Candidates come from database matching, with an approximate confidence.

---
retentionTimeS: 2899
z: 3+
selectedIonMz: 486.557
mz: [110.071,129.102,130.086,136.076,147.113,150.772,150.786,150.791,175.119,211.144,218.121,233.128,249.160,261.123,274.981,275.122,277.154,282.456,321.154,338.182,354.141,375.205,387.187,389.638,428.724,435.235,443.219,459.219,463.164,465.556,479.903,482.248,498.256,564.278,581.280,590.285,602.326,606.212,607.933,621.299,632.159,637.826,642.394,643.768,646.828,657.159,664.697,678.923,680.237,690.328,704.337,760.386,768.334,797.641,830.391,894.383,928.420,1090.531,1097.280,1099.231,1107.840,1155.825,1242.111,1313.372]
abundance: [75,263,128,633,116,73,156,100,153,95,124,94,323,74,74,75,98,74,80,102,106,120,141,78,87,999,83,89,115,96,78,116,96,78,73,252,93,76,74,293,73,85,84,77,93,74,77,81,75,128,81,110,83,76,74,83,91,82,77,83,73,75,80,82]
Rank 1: KVM[Oxidation]WEM[Oxidation]GEPYR (99%)
Elemental formula: C64H96N16O19S2 | Intensity explained: 40% | Bond coverage: 7 of 10
What each peak is: {"175.12": "y1", "338.18": "y2", "435.24": "y3", "218.12": "y3++", "564.28": "y4", "621.30": "y5", "768.33": "y6", "375.21": "b3", "690.33": "b5", "894.38": "b7", "321.15": "y2-NH3", "704.34": "y6-CH4SO", "211.14": "b2-NH3", "830.39": "b7-CH4SO", "463.16": "M[Oxidation]WE internal", "136.08": "imm Y"}

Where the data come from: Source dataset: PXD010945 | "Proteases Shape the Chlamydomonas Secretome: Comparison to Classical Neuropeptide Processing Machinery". Sampled organism(s): Chlamydomonas reinhardtii. Protein cleavage by trypsin. These spectra were measured on Orbitrap Fusion.